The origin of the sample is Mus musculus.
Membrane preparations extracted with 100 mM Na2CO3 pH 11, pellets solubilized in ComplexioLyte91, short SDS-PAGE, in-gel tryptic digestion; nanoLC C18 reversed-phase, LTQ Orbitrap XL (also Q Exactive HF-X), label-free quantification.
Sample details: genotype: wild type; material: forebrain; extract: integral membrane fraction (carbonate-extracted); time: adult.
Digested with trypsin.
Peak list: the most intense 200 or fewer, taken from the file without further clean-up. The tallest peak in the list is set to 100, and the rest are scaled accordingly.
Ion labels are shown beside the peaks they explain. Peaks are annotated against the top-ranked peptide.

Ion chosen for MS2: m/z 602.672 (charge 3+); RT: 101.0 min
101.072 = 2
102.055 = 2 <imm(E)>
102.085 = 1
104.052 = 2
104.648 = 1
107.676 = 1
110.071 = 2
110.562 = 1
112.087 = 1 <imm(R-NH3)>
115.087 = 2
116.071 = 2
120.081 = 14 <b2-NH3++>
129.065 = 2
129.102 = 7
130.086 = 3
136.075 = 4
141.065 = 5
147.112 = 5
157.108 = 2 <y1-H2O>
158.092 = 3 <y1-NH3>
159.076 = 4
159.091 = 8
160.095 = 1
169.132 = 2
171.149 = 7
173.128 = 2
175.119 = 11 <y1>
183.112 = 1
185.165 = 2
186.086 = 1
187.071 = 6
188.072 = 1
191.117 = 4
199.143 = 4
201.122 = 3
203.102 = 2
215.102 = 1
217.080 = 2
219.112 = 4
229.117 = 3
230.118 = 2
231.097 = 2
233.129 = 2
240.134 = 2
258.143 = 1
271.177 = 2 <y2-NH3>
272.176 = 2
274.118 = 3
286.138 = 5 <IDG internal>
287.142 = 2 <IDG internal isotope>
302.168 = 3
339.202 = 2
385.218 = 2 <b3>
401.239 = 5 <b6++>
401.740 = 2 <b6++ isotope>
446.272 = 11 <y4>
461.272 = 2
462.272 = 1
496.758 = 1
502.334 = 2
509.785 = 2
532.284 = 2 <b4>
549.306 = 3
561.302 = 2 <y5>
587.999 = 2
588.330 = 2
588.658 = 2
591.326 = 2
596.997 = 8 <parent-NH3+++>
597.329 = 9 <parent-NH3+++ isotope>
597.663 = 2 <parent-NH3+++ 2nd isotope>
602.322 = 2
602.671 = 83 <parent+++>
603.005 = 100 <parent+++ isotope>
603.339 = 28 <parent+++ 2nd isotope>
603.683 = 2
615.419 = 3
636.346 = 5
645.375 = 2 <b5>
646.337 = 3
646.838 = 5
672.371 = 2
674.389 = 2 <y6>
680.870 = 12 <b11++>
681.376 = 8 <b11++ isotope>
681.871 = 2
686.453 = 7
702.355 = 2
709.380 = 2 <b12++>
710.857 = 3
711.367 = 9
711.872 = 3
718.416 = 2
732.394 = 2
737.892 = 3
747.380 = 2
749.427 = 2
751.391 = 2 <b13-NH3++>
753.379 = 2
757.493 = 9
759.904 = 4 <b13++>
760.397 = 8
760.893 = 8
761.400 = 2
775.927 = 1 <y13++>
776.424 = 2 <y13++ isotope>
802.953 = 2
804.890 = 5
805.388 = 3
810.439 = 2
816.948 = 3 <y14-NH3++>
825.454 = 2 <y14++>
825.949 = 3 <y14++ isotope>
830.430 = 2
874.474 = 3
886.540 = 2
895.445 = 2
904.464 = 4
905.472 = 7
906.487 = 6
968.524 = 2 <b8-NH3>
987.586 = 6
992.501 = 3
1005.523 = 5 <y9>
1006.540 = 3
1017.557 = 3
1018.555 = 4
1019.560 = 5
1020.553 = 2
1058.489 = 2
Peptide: RVEFLRPSFIDGTIR
Match confidence: 0.99
Elemental formula: C82H132N24O22
Bond coverage: 12 of 14
Source protein: Nectin-1 (Nectin1, Q9JKF6)
Residues: 96-110
Organism: Mus musculus
Likely also present: FATEAAITILR/2 at m/z 603.35, with 219.112 b2, 502.334 y4, 615.419 y5, 686.453 y6, 757.493 y7, 886.540 y8, 987.586 y9